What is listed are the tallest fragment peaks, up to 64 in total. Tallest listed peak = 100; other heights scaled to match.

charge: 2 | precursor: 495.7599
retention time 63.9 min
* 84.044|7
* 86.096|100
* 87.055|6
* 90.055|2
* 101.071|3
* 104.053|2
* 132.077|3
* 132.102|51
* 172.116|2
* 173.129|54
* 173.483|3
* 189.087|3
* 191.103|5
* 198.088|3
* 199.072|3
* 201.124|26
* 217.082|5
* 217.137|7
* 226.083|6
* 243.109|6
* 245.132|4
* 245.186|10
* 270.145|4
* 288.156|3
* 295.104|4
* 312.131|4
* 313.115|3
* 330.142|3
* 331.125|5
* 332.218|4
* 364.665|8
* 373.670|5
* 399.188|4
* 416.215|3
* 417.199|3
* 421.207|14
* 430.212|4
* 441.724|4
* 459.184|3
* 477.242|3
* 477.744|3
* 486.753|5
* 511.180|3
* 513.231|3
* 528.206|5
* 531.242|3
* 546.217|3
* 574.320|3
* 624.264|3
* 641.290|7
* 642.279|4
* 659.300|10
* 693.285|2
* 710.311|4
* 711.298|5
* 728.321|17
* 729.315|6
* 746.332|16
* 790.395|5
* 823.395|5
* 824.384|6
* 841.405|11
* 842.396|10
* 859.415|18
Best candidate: SLSENQSLL
Conf.: very strong
Runners-up: none close
Formula: C41H71N11O17
Mass error: +2.3 ppm
Backbone bonds with an ion: 7 of 8
Precursor neutral mass: 989.505 Da
Order not fixed by the main ion series: S1-L2
Peak labels: [(132.102, "y1"), (245.186, "y2"), (332.218, "y3"), (574.320, "y5"), (790.395, "y7"), (201.124, "b2"), (288.156, "b3"), (417.199, "b4"), (531.242, "b5"), (659.300, "b6"), (746.332, "b7"), (859.415, "b8"), (270.145, "b3-H2O"), (399.188, "b4-H2O"), (513.231, "b5-H2O"), (641.290, "b6-H2O"), (642.279, "b6-NH3"), (728.321, "b7-H2O"), (841.405, "b8-H2O"), (842.396, "b8-NH3"), (173.129, "a2"), (486.753, "precursor-H2O^2+"), (189.087, "internal SE-CO"), (199.072, "internal SE-H2O"), (217.082, "internal SE"), (243.109, "internal NQ"), (312.131, "internal NQS-H2O"), (313.115, "internal SEN-H2O"), (330.142, "internal NQS"), (331.125, "internal SEN"), (459.184, "internal SENQ"), (84.044, "imm E-H2O"), (86.096, "imm L/I"), (87.055, "imm N"), (101.071, "imm Q")]

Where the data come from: Sampled organism(s): Homo sapiens. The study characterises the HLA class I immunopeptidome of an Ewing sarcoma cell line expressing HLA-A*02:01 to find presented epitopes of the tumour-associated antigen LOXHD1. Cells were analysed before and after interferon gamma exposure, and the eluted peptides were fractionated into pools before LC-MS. Recorded for this sample: run type: fraction series; strain: SK-N-MC expressing HLA-A*02:01; material: cells; health: Ewing sarcoma; treatment: interferon gamma; dose: 100 IU/mL; time: 24 h; extract: HLA class I peptides (bb7.2 immunoprecipitation); fraction: 7. Peptides analyzed as is, no protease digest. Acquired on Orbitrap Fusion with HCD.